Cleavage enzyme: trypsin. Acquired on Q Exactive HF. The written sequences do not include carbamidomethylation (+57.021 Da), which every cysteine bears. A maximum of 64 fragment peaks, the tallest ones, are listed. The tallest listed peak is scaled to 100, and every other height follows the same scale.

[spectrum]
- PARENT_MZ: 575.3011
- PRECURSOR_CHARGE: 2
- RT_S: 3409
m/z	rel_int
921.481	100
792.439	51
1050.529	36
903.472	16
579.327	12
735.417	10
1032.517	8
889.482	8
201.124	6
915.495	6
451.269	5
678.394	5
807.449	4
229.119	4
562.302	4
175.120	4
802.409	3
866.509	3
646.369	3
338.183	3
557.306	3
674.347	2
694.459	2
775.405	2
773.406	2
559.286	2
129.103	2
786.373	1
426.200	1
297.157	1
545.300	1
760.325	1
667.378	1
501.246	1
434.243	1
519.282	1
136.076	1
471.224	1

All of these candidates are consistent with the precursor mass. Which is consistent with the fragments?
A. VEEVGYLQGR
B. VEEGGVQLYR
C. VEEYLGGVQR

B, peptide VEEGGVQLYR. The matched b and y ions number 5 for A, 10 for B and 5 for C.

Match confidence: 0.99
Labelled peaks: 175.120 -> y1 | 338.183 -> y2 | 451.269 -> y3 | 579.327 -> y4 | 678.394 -> y5 | 735.417 -> y6 | 792.439 -> y7 | 921.481 -> y8 | 1050.529 -> y9 | 229.119 -> b2 | 434.243 -> y3-NH3 | 562.302 -> y4-NH3 | 775.405 -> y7-NH3 | 903.472 -> y8-H2O | 1032.517 -> y9-H2O | 201.124 -> a2 | 136.076 -> immonium Y